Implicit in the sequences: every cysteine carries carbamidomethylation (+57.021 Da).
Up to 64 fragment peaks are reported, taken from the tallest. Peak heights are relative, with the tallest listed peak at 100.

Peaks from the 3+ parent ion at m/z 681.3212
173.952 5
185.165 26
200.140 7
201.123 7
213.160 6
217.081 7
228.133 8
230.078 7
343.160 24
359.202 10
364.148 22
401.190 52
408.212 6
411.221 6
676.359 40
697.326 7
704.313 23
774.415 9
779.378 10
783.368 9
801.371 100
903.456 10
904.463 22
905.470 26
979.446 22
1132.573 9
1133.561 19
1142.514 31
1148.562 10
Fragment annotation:
217.081 → b2
359.202 → y3
364.148 → b3
401.190 → y7(2+)
697.326 → y12(2+)
704.313 → y6
783.368 → y7-18
801.371 → y7
979.446 → b8
1142.514 → b9
Assignment: SEFVWSKDYVPTEDSPR
Match confidence: firm
Chemical formula: C92H132N22O31
Theoretical neutral mass: 2040.9429 Da
Precursor mass error: -0.5 ppm
Intensity explained: 53%
Bond coverage: 8 of 16
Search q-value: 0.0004
Precursor neutral mass: 2040.942 Da
Order taken from the database: S1-E2, V4-W5, S6-D8, T12-D14, S15-R17

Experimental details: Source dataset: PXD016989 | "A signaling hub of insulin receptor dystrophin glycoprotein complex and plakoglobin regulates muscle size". Sample from Mus musculus. Recorded for this sample: extract: anion exchange (Resource Q) protein complex fraction, SDS-PAGE lane in-gel digest. For digestion, trypsin was used. Instrument: Q Exactive; fragmentation: HCD.